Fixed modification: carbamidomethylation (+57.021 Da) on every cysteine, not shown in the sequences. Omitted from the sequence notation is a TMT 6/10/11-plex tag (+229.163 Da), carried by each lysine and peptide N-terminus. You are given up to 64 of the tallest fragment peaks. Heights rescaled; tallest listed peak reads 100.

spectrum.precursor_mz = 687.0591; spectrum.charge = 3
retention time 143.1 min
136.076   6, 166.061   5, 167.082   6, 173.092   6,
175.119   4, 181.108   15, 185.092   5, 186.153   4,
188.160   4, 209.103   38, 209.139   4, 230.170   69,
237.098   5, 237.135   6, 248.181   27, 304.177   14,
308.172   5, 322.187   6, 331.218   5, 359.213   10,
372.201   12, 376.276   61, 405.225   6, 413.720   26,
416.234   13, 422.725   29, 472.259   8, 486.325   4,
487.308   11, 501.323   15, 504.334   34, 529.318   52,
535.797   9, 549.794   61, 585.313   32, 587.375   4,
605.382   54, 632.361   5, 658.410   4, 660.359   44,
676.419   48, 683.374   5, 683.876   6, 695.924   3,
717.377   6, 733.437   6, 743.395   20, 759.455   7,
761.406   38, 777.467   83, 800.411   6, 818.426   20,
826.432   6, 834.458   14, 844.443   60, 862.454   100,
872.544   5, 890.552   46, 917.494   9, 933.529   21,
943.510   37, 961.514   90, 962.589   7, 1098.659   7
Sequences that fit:
1) EGLMTTVHAITATQK [99%]
Modifications: only the fixed ones | Elemental formula: C84[13C]8H157N21[15N]2O27S | Theoretical neutral mass: 2058.1549 Da | Precursor mass error: +0.3 ppm | Intensity explained: 82% | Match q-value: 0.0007 | Species: Homo sapiens | Neutral mass: 2058.155 Da | Peptide ends: one end was not made by the enzyme
Peak labels: 173.092: internal TA, 181.108: internal HA-CO, 209.103: internal HA, 209.139: internal VH-CO, 230.170: tag ion, 237.135: internal VH, 308.172: internal VHA, 322.187: internal HAI, 331.218: a1, 359.213: b1, 376.276: y1, 416.234: b2, 486.325: y2-H2O, 487.308: y2-NH3, 501.323: a3, 504.334: y2, 529.318: b3, 549.794: b8++, 585.313: b9++, 587.375: y3-H2O, 605.382: y3, 632.361: a4, 658.410: y4-H2O, 660.359: b4, 676.419: y4, 683.374: b11-H2O++, 683.876: b11-H2O++ isotope, 743.395: b5-H2O, 759.455: y5-H2O, 761.406: b5, 777.467: y5, 834.458: a6, 844.443: b6-H2O, 862.454: b6, 872.544: y6-H2O, 890.552: y6, 933.529: a7, 943.510: b7-H2O, 961.514: b7

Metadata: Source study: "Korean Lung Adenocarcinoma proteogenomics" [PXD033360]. The sample was taken from Homo sapiens. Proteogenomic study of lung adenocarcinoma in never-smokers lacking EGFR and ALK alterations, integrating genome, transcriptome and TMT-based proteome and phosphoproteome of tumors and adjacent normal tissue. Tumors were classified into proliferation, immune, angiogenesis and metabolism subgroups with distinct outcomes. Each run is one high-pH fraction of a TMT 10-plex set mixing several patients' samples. The sample: material: lung tissue; clinical group: never-smoker lung adenocarcinoma without EGFR or ALK alteration; extract: tryptic peptides, high-pH reversed-phase fraction, global proteome; fraction: 19. Cleaved with trypsin. Fragmentation was carried out by HCD, with Q Exactive as the instrument.